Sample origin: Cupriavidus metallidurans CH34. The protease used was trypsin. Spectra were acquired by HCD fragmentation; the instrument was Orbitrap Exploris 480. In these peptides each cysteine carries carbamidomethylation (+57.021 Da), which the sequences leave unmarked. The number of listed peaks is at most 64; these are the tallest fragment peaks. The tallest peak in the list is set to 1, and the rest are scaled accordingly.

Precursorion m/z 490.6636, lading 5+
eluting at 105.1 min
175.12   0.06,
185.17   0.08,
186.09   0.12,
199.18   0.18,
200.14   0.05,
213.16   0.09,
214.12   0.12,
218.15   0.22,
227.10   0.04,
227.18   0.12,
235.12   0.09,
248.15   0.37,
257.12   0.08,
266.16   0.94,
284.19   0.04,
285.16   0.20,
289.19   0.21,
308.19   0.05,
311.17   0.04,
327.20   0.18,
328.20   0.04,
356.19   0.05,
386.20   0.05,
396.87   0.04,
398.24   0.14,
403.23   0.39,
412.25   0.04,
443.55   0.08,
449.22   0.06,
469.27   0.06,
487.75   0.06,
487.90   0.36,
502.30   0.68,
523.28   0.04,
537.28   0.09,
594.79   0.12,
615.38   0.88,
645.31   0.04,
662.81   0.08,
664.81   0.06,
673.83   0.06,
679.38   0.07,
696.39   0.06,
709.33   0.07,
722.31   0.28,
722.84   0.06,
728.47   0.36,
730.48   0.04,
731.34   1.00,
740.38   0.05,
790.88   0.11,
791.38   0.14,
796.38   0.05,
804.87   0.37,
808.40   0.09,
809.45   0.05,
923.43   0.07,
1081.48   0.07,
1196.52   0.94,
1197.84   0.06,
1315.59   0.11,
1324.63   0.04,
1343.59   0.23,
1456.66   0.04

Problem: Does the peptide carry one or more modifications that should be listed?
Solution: No reportable modification.

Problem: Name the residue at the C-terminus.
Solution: K = lysine.

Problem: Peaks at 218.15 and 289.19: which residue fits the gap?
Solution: Taking the difference yields 71.04, in agreement with alanine (A), residue mass 71.04.

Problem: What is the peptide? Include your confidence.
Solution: HKPEFTPHVDTGDFIIIVNAAK
Posterior probability: 99%

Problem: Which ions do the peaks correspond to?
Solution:
ion	m/z
int IV-CO	185.17
int NA	186.09
int II-CO	199.18
y2-H2O	200.14
int IV	213.16
int VN	214.12
y2	218.15
int PE	227.10
int II	227.18
int PH	235.12
b2-H2O	248.15
int NAA	257.12
b2	266.16
int VNA	285.16
y3	289.19
y6++	308.19
int IVN	327.20
int VNAA	356.19
y4-NH3	386.20
b10+++	396.87
int IVNA	398.24
y4	403.23
int PHVD	449.22
b8++	487.75
b13+++	487.90
y5	502.30
b9++	537.28
b10++	594.79
y6	615.38
b11++	645.31
b12-H2O++	664.81
b12++	673.83
int PEFTPH	709.33
b13-NH3++	722.84
y7	728.47
b13++	731.34
b6	740.38
b14++	804.87

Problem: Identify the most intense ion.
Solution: You are looking at b13++ at m/z 731.34, which corresponds to the first 13 residues (HKPEFTPHVDTGD), charge 2+.

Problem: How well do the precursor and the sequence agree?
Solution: The error is +0.6 ppm, given a calculated m/z of 490.6633.

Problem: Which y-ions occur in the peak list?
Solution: y2, y3, y4, y5, y6 and y7.

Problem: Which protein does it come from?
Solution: Large ribosomal subunit protein uL13 (rplM, Q1LRD0), residues 40 to 61.